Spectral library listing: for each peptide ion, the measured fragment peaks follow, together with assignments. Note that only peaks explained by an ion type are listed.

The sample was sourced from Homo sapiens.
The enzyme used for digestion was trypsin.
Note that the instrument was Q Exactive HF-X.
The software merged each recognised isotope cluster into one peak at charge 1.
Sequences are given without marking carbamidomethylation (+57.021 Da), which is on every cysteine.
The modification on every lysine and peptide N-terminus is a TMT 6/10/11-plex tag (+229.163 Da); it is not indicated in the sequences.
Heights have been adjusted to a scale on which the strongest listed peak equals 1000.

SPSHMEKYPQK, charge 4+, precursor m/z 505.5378
102.055 -> 38 "imm(E)"
104.053 -> 78 "imm(M)"
110.071 -> 1000 "imm(H)"
136.076 -> 96 "imm(Y)"
230.170 -> 604 "cleaved tag"
317.202 -> 200 "b1"
376.275 -> 301 "y1"
473.292 -> 159 "a3"
483.277 -> 146 "b3-H2O"
487.308 -> 156 "y2-NH3"
501.287 -> 799 "b3"
584.361 -> 44 "y3-NH3"
601.388 -> 778 "y3"
610.352 -> 482 "a4"
618.348 -> 99 "int MEK"
620.336 -> 153 "b4-H2O"
638.347 -> 651 "b4"
650.372 -> 39 "int EKY"
764.451 -> 99 "y4"
769.387 -> 144 "b5"
781.408 -> 44 "int MEKY"
870.435 -> 49 "a6"
898.429 -> 261 "b6"
1121.710 -> 166 "y5"
1227.692 -> 78 "a7"
1232.742 -> 50 "y6-H2O"
1250.753 -> 329 "y6"
1255.688 -> 457 "b7"
1381.793 -> 382 "y7"
1390.755 -> 190 "a8"
1418.749 -> 89 "b8"
Reliability: 99%

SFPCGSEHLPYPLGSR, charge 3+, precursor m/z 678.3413
102.055 -> 76 "imm(E)"
110.071 -> 1000 "imm(H)"
120.081 -> 98 "imm(F)"
136.076 -> 140 "imm(Y)"
158.092 -> 53 "y1-NH3"
175.119 -> 216 "y1"
230.170 -> 677 "cleaved tag"
317.202 -> 87 "b1"
436.276 -> 51 "a2"
464.271 -> 280 "b2"
512.282 -> 116 "y5-NH3"
529.309 -> 187 "y5"
692.368 -> 69 "y6"
721.355 -> 73 "b4"
772.396 -> 60 "y7-NH3"
778.376 -> 98 "b5"
789.425 -> 906 "y7"
837.411 -> 53 "a6"
847.396 -> 70 "b6-H2O"
865.407 -> 162 "b6"
902.509 -> 121 "y8"
966.456 -> 176 "a7"
994.450 -> 507 "b7"
1103.514 -> 141 "a8"
1131.509 -> 226 "b8"
Reliability: 99%